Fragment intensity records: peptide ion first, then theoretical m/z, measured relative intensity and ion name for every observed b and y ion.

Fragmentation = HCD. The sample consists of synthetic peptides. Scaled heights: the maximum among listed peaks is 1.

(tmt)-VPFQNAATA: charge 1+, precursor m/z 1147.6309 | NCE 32
• <p m="329.239" h="1.000"/> [b1]
• <p m="426.291" h="0.060"/> [b2]
• <p m="447.220" h="0.010"/> [y5]
• <p m="573.360" h="0.150"/> [b3]
• <p m="575.278" h="0.020"/> [y6]
• <p m="701.418" h="0.180"/> [b4]
• <p m="815.461" h="0.210"/> [b5]
• <p m="819.400" h="0.200"/> [y8]
• <p m="886.498" h="0.190"/> [b6]
• <p m="957.536" h="0.150"/> [b7]
• <p m="1058.583" h="0.070"/> [b8]

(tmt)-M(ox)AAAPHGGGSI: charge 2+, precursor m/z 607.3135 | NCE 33
• <p m="110.071" h="0.090"/> [imm(H)]
• <p m="219.134" h="0.060"/> [y2]
• <p m="377.206" h="0.060"/> [b1]
• <p m="390.198" h="0.200"/> [y5]
• <p m="412.718" h="0.570"/> [b6^2+]
• <p m="441.229" h="0.460"/> [b7^2+]
• <p m="448.243" h="0.070"/> [b2]
• <p m="469.739" h="0.400"/> [b8^2+]
• <p m="498.250" h="0.540"/> [b9^2+]
• <p m="519.280" h="0.320"/> [b3]
• <p m="527.257" h="0.160"/> [y6]
• <p m="541.766" h="0.590"/> [b10^2+]
• <p m="590.317" h="1.000"/> [b4]
• <p m="624.310" h="0.450"/> [y7]
• <p m="687.370" h="0.080"/> [b5]
• <p m="695.347" h="0.070"/> [y8]
• <p m="824.429" h="0.230"/> [b6]
• <p m="837.421" h="0.050"/> [y10]

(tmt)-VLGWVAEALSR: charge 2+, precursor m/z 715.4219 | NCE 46
• <p m="175.119" h="0.830"/> [y1]
• <p m="262.151" h="0.200"/> [y2]
• <p m="329.239" h="1.000"/> [b1]
• <p m="375.235" h="0.110"/> [y3]
• <p m="442.323" h="0.380"/> [b2]
• <p m="446.272" h="0.610"/> [y4]
• <p m="466.253" h="0.010"/> [y8^2+]
• <p m="499.344" h="0.730"/> [b3]
• <p m="575.315" h="0.080"/> [y5]
• <p m="646.352" h="0.160"/> [y6]
• <p m="685.423" h="0.920"/> [b4]
• <p m="745.420" h="0.120"/> [y7]
• <p m="784.492" h="0.440"/> [b5]
• <p m="855.529" h="0.280"/> [b6]
• <p m="931.500" h="0.060"/> [y8]
• <p m="984.572" h="0.180"/> [b7]
• <p m="988.521" h="0.200"/> [y9]
• <p m="1055.609" h="0.050"/> [b8]
• <p m="1101.605" h="0.210"/> [y10]

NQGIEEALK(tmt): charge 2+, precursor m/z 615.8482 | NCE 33
• <p m="243.109" h="0.650"/> [b2]
• <p m="300.130" h="0.650"/> [b3]
• <p m="376.276" h="0.630"/> [y1]
• <p m="489.360" h="0.560"/> [y2]
• <p m="560.397" h="0.500"/> [y3]
• <p m="689.440" h="0.530"/> [y4]
• <p m="818.482" h="1.000"/> [y5]
• <p m="931.566" h="0.160"/> [y6]
• <p m="988.588" h="0.760"/> [y7]

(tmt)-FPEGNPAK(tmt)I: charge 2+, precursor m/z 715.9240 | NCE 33
• <p m="329.228" h="0.010"/> [y4^2+]
• <p m="377.239" h="1.000"/> [b1]
• <p m="474.291" h="0.020"/> [b2]
• <p m="489.360" h="0.090"/> [y2]
• <p m="527.808" h="0.160"/> [y8^2+]
• <p m="560.397" h="0.020"/> [y3]
• <p m="603.334" h="0.110"/> [b3]
• <p m="650.377" h="0.340"/> [b8^2+]
• <p m="657.450" h="0.370"/> [y4]
• <p m="660.355" h="0.040"/> [b4]
• <p m="771.493" h="0.050"/> [y5]
• <p m="774.398" h="0.180"/> [b5]
• <p m="828.514" h="0.160"/> [y6]
• <p m="942.488" h="0.050"/> [b7]
• <p m="957.557" h="0.030"/> [y7]
• <p m="1054.609" h="0.840"/> [y8]

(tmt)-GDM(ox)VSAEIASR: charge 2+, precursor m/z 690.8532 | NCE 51
• <p m="175.119" h="0.750"/> [y1]
• <p m="262.151" h="0.140"/> [y2]
• <p m="287.192" h="0.200"/> [b1]
• <p m="333.188" h="0.140"/> [y3]
• <p m="402.219" h="1.000"/> [b2]
• <p m="446.272" h="0.360"/> [y4]
• <p m="549.254" h="0.140"/> [b3]
• <p m="575.315" h="0.050"/> [y5]
• <p m="646.352" h="0.180"/> [y6]
• <p m="648.322" h="0.030"/> [b4]
• <p m="733.384" h="0.090"/> [y7]
• <p m="735.354" h="0.030"/> [b5]
• <p m="806.392" h="0.020"/> [b6]
• <p m="832.452" h="0.100"/> [y8]
• <p m="935.434" h="0.010"/> [b7]

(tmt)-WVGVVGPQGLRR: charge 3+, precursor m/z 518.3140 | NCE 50
• <p m="175.119" h="0.480"/> [y1]
• <p m="251.166" h="0.010"/> [y4^2+]
• <p m="315.196" h="0.010"/> [y5^2+]
• <p m="331.220" h="0.010"/> [y2]
• <p m="363.722" h="0.030"/> [y6^2+]
• <p m="392.233" h="0.040"/> [y7^2+]
• <p m="416.250" h="0.570"/> [b1]
• <p m="441.767" h="0.020"/> [y8^2+]
• <p m="501.326" h="0.020"/> [y4]
• <p m="515.318" h="0.320"/> [b2]
• <p m="569.346" h="0.050"/> [y11^2+]
• <p m="572.339" h="1.000"/> [b3]
• <p m="629.384" h="0.010"/> [y5]
• <p m="671.408" h="0.210"/> [b4]
• <p m="726.437" h="0.060"/> [y6]
• <p m="770.476" h="0.030"/> [b5]
• <p m="783.458" h="0.030"/> [y7]
• <p m="827.498" h="0.020"/> [b6]
• <p m="882.527" h="0.060"/> [y8]
• <p m="981.595" h="0.030"/> [y9]
• <p m="1038.617" h="0.010"/> [y10]

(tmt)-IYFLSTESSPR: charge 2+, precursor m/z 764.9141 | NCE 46
• <p m="175.119" h="0.622"/> [y1]
• <p m="272.172" h="0.456"/> [y2]
• <p m="343.254" h="1.000"/> [b1]
• <p m="359.204" h="0.144"/> [y3]
• <p m="446.236" h="0.422"/> [y4]
• <p m="506.318" h="0.855"/> [b2]
• <p m="575.278" h="0.056"/> [y5]
• <p m="653.386" h="0.822"/> [b3]
• <p m="676.326" h="0.056"/> [y6]
• <p m="763.358" h="0.111"/> [y7]
• <p m="766.470" h="0.267"/> [b4]
• <p m="853.502" h="0.167"/> [b5]
• <p m="876.442" h="0.078"/> [y8]
• <p m="954.550" h="0.033"/> [b6]
• <p m="1023.511" h="0.111"/> [y9]
• <p m="1083.592" h="0.044"/> [b7]
• <p m="1186.574" h="0.144"/> [y10]

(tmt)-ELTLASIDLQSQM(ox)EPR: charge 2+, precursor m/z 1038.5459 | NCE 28
• <p m="175.119" h="0.180"/> [y1]
• <p m="272.172" h="1.000"/> [y2]
• <p m="359.213" h="0.900"/> [b1]
• <p m="401.214" h="0.100"/> [y3]
• <p m="472.297" h="0.640"/> [b2]
• <p m="573.345" h="0.810"/> [b3]
• <p m="686.429" h="0.650"/> [b4]
• <p m="757.466" h="0.810"/> [b5]
• <p m="844.498" h="0.460"/> [b6]
• <p m="957.582" h="0.210"/> [b7]
• <p m="1004.483" h="0.320"/> [y8]
• <p m="1072.609" h="0.790"/> [b8]
• <p m="1119.510" h="0.130"/> [y9]
• <p m="1185.693" h="0.190"/> [b9]
• <p m="1232.594" h="0.050"/> [y10]
• <p m="1313.751" h="0.210"/> [b10]
• <p m="1319.626" h="0.210"/> [y11]
• <p m="1390.663" h="0.230"/> [y12]
• <p m="1400.783" h="0.070"/> [b11]
• <p m="1503.747" h="0.070"/> [y13]
• <p m="1528.842" h="0.050"/> [b12]
• <p m="1604.795" h="0.090"/> [y14]
• <p m="1717.879" h="0.060"/> [y15]

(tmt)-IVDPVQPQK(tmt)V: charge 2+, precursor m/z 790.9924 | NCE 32
• <p m="343.254" h="0.280"/> [b1]
• <p m="442.323" h="0.180"/> [b2]
• <p m="475.344" h="0.060"/> [y2]
• <p m="512.821" h="0.010"/> [y7^2+]
• <p m="557.350" h="1.000"/> [b3]
• <p m="603.403" h="0.020"/> [y3]
• <p m="654.402" h="0.030"/> [b4]
• <p m="700.456" h="0.520"/> [y4]
• <p m="732.453" h="0.150"/> [b9^2+]
• <p m="753.471" h="0.100"/> [b5]
• <p m="828.514" h="0.100"/> [y5]
• <p m="881.529" h="0.210"/> [b6]
• <p m="927.582" h="0.020"/> [y6]
• <p m="1024.635" h="0.600"/> [y7]
• <p m="1106.641" h="0.010"/> [b8]
• <p m="1139.662" h="0.100"/> [y8]
• <p m="1238.731" h="0.120"/> [y9]

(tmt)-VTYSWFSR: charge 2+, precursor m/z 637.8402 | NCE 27
• <p m="175.119" h="0.530"/> [y1]
• <p m="262.151" h="0.100"/> [y2]
• <p m="329.239" h="1.000"/> [b1]
• <p m="409.219" h="0.060"/> [y3]
• <p m="430.286" h="0.290"/> [b2]
• <p m="593.350" h="0.170"/> [b3]
• <p m="680.382" h="0.370"/> [b4]
• <p m="682.331" h="0.110"/> [y5]
• <p m="845.394" h="0.200"/> [y6]
• <p m="866.461" h="0.520"/> [b5]
• <p m="946.442" h="0.860"/> [y7]
• <p m="1013.529" h="0.330"/> [b6]
• <p m="1100.561" h="0.250"/> [b7]

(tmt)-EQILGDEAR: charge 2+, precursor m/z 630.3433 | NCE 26
• <p m="175.119" h="0.230"/> [y1]
• <p m="246.156" h="1.000"/> [y2]
• <p m="359.213" h="0.140"/> [b1]
• <p m="375.199" h="0.830"/> [y3]
• <p m="487.271" h="0.060"/> [b2]
• <p m="547.247" h="0.060"/> [y5]
• <p m="600.355" h="0.180"/> [b3]
• <p m="660.331" h="0.110"/> [y6]
• <p m="713.440" h="0.200"/> [b4]
• <p m="773.415" h="0.040"/> [y7]
• <p m="885.488" h="0.880"/> [b6]
• <p m="901.474" h="0.180"/> [y8]
• <p m="1014.531" h="0.860"/> [b7]
• <p m="1085.568" h="0.230"/> [b8]